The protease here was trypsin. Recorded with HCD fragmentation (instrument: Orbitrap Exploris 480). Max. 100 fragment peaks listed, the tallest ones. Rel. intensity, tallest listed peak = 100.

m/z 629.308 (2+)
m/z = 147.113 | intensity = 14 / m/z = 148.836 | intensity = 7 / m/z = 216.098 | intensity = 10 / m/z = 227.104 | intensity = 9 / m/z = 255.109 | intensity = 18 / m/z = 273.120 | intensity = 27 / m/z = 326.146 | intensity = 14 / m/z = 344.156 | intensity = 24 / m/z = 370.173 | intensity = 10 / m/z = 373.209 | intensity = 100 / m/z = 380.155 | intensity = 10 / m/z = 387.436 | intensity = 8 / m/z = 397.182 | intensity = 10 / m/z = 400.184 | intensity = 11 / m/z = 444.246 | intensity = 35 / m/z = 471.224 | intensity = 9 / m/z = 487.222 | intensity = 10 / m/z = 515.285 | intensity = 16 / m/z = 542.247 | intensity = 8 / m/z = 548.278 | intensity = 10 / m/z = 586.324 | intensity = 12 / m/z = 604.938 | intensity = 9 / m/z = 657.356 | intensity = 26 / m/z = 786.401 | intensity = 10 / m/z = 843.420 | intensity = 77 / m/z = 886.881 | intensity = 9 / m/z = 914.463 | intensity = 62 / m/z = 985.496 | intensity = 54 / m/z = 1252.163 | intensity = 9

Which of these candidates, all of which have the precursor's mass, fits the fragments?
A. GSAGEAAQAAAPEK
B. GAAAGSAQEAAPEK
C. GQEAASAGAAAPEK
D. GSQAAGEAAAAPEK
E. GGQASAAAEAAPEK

Candidate D, GSQAAGEAAAAPEK.

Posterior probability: 99%
Assignments: [(373.209, "y3+"), (843.420, "y9+"), (914.463, "y10+"), (985.496, "y11+"), (444.246, "y4+"), (273.120, "b3+"), (657.356, "y7+"), (344.156, "b4+"), (255.109, "b3-H2O+"), (515.285, "y5+"), (147.113, "y1+"), (326.146, "b4-H2O+"), (586.324, "y6+"), (216.098, "int SQ"), (397.182, "b5-H2O+"), (548.278, "y12-H2O++"), (786.401, "y8+"), (227.104, "int PE")]